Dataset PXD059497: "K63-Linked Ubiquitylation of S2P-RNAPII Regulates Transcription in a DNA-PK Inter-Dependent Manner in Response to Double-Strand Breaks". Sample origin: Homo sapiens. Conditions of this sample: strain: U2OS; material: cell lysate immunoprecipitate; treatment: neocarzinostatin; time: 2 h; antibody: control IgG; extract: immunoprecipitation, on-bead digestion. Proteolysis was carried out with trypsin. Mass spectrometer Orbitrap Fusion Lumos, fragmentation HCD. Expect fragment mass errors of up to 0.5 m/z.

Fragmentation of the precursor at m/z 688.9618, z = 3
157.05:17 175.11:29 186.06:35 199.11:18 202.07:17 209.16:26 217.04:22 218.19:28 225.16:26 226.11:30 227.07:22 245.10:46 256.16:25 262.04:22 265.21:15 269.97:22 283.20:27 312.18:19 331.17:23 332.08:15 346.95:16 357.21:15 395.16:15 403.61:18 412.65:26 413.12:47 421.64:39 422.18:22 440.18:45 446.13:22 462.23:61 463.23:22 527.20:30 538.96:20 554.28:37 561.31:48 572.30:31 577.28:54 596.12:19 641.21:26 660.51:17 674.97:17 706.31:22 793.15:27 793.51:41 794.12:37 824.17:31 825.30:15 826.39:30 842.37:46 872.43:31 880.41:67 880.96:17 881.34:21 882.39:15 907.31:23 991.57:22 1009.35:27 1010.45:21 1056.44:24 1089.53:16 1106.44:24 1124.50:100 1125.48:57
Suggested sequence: HSSQNSNSVDESSEDSLSR
Conf.: firm, 99%
Bond coverage: 15 of 18; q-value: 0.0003; Species: Homo sapiens
Ion assignments:
157.05 17 b3++ or y1-H2O+
175.11 29 y1+
186.06 35 ?
199.11 18 ?
202.07 17 ?
209.16 26 ?
217.04 22 ?
218.19 28 ?
225.16 26 b2+
226.11 30 ?
227.07 22 ?
245.10 46 y2-NH3+
256.16 25 ?
262.04 22 y2+
265.21 15 ?
269.97 22 ?
283.20 27 ?
312.18 19 b3+
331.17 23 ?
332.08 15 ?
346.95 16 ?
357.21 15 y3-H2O+
395.16 15 ?
403.61 18 ?
412.65 26 ?
413.12 47 ?
421.64 39 b8++
422.18 22 ?
440.18 45 b4+
446.13 22 ?
462.23 61 y4+
463.23 22 y4+ isotope
527.20 30 ?
538.96 20 ?
554.28 37 b5+
561.31 48 ?
572.30 31 ?
577.28 54 y5+
596.12 19 ?
641.21 26 b6+
660.51 17 ?
674.97 17 ?
706.31 22 y6+
793.15 27 ?
793.51 41 y7+
794.12 37 ?
824.17 31 ?
825.30 15 ?
826.39 30 ?
842.37 46 b8+
872.43 31 ?
880.41 67 y8+
880.96 17 ?
881.34 21 ?
882.39 15 ?
907.31 23 ?
991.57 22 ?
1009.35 27 y9+
1010.45 21 y9+ isotope
1056.44 24 b10+
1089.53 16 ?
1106.44 24 y10-H2O+
1124.50 100 y10+
1125.48 57 y10+ isotope